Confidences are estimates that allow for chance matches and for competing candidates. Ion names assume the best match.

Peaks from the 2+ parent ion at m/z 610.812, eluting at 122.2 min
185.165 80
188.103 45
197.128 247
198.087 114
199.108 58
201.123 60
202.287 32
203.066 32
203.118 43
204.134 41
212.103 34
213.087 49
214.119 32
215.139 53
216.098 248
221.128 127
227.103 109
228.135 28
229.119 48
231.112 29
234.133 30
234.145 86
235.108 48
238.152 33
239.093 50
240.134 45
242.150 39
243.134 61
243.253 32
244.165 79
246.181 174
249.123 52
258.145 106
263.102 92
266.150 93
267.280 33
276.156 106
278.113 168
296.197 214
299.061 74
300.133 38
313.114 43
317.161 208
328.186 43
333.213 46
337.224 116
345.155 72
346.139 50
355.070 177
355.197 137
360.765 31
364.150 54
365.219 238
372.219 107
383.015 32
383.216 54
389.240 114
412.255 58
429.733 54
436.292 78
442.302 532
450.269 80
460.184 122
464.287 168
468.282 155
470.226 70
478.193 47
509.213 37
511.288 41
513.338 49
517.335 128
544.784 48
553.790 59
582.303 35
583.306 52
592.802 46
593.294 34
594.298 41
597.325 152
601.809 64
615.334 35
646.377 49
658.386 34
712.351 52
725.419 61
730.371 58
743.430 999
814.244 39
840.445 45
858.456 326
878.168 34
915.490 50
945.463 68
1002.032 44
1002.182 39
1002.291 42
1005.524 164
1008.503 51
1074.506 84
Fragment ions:
m/z 276.156: y2+
m/z 389.240: y3+
m/z 517.335: y4+
m/z 646.377: y5+
m/z 743.430: y6+
m/z 372.219: y6++
m/z 858.456: y7+
m/z 429.733: y7++
m/z 1005.524: y8+
m/z 553.790: y9++
m/z 582.303: y10++
m/z 216.098: b3+
m/z 478.193: b5+
m/z 945.463: b9+
m/z 1074.506: b10+
m/z 258.145: y2-H2O+
m/z 725.419: y6-H2O+
m/z 840.445: y7-H2O+
m/z 544.784: y9-H2O++
m/z 198.087: b3-H2O+
m/z 345.155: b4-H2O+
m/z 460.184: b5-H2O+
m/z 188.103: a3+
m/z 601.809: prec-H2O++
m/z 346.139: internal TFD-H2O
m/z 355.197: internal PEK
m/z 364.150: internal TFD
m/z 468.282: internal PEKL
m/z 470.226: internal DPEK
m/z 597.325: internal PEKLE
Possible peptides: {"GGTFDPEKLEK": 0.99}
Theoretical neutral mass: 1219.6085 Da
Bonds covered: 10 of 10
Species: Chlorobaculum tepidum
Measured neutral mass: 1219.609 Da
Cleavage: one end was not made by the enzyme
Order taken from the database: none

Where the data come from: Species of origin: Chlorobaculum tepidum TLS. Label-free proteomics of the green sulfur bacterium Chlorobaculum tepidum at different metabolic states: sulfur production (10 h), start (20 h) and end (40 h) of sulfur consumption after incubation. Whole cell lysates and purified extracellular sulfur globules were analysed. Sample conditions: material: whole cell lysate; time: 20 hours post incubation. The proteins were cleaved with trypsin. Fragmentation method: HCD.